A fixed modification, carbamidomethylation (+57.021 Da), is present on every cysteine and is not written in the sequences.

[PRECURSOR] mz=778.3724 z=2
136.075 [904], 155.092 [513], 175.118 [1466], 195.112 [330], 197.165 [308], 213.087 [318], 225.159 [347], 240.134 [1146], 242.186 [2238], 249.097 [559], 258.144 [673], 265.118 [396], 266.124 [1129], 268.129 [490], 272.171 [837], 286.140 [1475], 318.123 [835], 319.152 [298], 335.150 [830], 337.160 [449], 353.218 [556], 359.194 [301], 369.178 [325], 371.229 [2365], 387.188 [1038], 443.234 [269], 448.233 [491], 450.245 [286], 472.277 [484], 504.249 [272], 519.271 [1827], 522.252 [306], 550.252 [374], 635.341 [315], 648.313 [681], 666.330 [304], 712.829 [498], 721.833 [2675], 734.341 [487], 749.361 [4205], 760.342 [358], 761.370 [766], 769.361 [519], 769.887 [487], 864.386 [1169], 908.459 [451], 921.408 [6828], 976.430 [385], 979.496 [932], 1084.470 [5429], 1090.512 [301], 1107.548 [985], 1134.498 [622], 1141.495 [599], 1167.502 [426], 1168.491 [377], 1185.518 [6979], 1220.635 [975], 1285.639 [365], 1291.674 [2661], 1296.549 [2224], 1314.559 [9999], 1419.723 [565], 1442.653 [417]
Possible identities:
#1 IKETYGDTEAICR	almost certain
Modifications: only the fixed ones
Theoretical neutral mass: 1554.7348 Da
Precursor mass error: -2.9 ppm
Share of listed intensity explained: 74%
Backbone bonds with an ion: 12 of 12
Protein: Plasma membrane calcium-transporting ATPase 2 (ATP2B2, Q01814)
Protein positions: 46-58
Taxon: Homo sapiens
Measured neutral mass: 1554.730 Da
Residues the ladder does not order: none
Peak assignments: 136.08 is immonium Y; 175.12 is y1; 225.16 is b2-NH3; 240.13 is internal KE-H2O; 242.19 is b2; 258.14 is internal KE; 265.12 is internal TY; 318.12 is y2-NH3; 335.15 is y2; 353.22 is b3-H2O; 359.19 is internal KET; 371.23 is b3; 448.23 is y3; 472.28 is b4; 519.27 is y4; 522.25 is internal KETY; 635.34 is b5; 648.31 is y5; 712.83 is y12-H2O++; 721.83 is y12++; 749.36 is y6; 769.36 is prec-H2O++; 864.39 is y7; 921.41 is y8; 1084.47 is y9; 1090.51 is b10-H2O; 1167.50 is y10-H2O; 1168.49 is y10-NH3; 1185.52 is y10; 1296.55 is y11-H2O; 1314.56 is y11; 1442.65 is y12

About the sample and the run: Sample from Homo sapiens. Label-free quantitative proteomics of organelle (mitochondria)-enriched fractions of retinal pigment epithelium from human donor eyes, comparing donors without AMD (Minnesota Grading System stage 1) with donors with early AMD (stage 2). The aim is to find dysregulation of the RPE mitochondrial proteome during the transition from healthy aging to early AMD. Sample details: material: retinal pigment epithelium, organelle-enriched fraction; clinical group: early AMD (Minnesota Grading System stage 2). Protein digestion was performed with trypsin. Instrument used: Orbitrap Fusion Lumos.